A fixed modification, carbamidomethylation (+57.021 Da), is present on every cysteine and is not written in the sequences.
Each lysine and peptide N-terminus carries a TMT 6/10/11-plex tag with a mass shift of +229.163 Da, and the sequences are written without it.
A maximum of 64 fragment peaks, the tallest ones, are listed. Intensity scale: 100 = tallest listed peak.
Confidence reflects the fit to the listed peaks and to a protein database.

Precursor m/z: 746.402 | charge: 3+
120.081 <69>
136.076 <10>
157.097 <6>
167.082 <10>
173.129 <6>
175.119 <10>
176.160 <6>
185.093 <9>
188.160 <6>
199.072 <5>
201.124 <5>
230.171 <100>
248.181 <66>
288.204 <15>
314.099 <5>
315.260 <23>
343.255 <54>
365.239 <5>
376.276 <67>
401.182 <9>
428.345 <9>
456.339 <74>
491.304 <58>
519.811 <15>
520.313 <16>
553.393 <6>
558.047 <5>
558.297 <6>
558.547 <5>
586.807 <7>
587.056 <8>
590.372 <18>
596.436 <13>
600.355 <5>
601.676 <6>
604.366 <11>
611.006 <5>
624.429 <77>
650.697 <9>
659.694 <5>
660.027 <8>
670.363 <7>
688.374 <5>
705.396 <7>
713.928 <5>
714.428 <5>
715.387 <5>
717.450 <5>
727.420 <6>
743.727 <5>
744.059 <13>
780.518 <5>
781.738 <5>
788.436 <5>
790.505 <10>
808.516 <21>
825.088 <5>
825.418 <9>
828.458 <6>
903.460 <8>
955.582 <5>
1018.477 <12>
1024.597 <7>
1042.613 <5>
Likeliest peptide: LLPAPSFSLDDM[Oxidation]DVDK
Match confidence: high, 90%
Formula: C94[13C]8H163N19[15N]2O32S; Calculated mass: 2236.1703 Da; Explained intensity: 67%; Bond coverage: 11 of 15; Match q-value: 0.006; Organism: Homo sapiens; Measured neutral mass: 2236.184 Da
Identified fragments: 230.171 is intact tag | 624.429 is b4 | 456.339 is b2 | 120.081 is imm F | 376.276 is y1 | 491.304 is y2 | 343.255 is b1 | 315.260 is a1 | 808.516 is b6 | 590.372 is y3 | 596.436 is a4 | 790.505 is b6-18 | 167.082 is internal-PS-18 | 185.093 is internal-PS | 428.345 is a2 | 903.460 is y6-64 | 705.396 is y4 | 1024.597 is b8-18 | 553.393 is b3 | 157.097 is internal-PS-28 | 173.129 is internal-SL-28 | 1042.613 is b8 | 201.124 is internal-SL | 688.374 is y4-17 | 788.436 is y5-64 | 955.582 is b7 | 780.518 is a6

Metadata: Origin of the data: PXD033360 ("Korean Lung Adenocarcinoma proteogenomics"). Sampled organism(s): Homo sapiens. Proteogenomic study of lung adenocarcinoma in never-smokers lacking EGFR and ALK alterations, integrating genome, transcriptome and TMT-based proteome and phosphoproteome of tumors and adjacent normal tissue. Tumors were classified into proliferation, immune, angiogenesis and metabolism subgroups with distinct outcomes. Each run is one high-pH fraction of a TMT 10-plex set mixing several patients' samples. The sample: material: lung tissue; clinical group: never-smoker lung adenocarcinoma without EGFR or ALK alteration; extract: tryptic peptides, high-pH reversed-phase fraction, global proteome; fraction: 8. Enzyme used for proteolysis: trypsin. Precursors were fragmented using HCD; instrument: Q Exactive.